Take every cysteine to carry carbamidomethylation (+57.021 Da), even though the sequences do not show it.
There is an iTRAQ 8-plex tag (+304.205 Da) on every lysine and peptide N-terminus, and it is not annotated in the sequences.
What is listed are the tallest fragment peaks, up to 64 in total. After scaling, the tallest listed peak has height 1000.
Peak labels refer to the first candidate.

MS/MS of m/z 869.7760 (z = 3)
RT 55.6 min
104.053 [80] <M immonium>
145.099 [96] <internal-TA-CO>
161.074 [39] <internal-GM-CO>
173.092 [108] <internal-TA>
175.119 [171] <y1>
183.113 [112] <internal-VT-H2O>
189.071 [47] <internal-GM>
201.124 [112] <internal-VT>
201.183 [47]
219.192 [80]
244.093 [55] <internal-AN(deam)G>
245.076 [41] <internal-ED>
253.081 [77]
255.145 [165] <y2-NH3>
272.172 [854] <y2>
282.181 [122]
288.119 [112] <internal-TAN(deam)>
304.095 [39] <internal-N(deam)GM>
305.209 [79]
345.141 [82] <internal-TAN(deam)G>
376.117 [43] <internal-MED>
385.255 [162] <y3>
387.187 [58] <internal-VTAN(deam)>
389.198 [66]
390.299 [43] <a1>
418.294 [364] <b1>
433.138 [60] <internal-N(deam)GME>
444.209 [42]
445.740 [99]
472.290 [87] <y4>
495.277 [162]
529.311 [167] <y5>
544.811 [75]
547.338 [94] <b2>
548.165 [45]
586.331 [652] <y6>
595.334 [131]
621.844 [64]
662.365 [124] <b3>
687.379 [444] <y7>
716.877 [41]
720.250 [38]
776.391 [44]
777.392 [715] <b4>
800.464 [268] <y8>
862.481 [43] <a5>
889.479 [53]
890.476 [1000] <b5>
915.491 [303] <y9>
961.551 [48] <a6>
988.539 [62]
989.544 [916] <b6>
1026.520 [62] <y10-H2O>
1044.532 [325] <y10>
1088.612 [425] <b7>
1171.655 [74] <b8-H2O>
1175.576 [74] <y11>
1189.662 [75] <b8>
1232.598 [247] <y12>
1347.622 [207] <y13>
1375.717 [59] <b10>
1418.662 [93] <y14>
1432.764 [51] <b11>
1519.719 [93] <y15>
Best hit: IEDDIVVTAN(deam)GMEDLTGGSIPR
Confidence: almost certain, 99%
Other possibilities: n/a
Monoisotopic mass: 2606.3052 Da
Bonds covered: 21 of 21
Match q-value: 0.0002
Protein match: Peptidase M24 domain-containing protein (C7M84_016421, A0A423SMZ4)
Taxon: Penaeus vannamei
Neutral mass: 2606.306 Da
Residues whose order the peaks leave open: none

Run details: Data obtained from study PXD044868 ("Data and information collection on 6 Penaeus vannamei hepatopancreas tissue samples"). The sample originates from Penaeus vannamei. Experimental condition: material: hepatopancreas; treatment: white spot syndrome virus infection; time: 12 h post infection. Enzyme: trypsin. Instrument of acquisition: Q Exactive HF.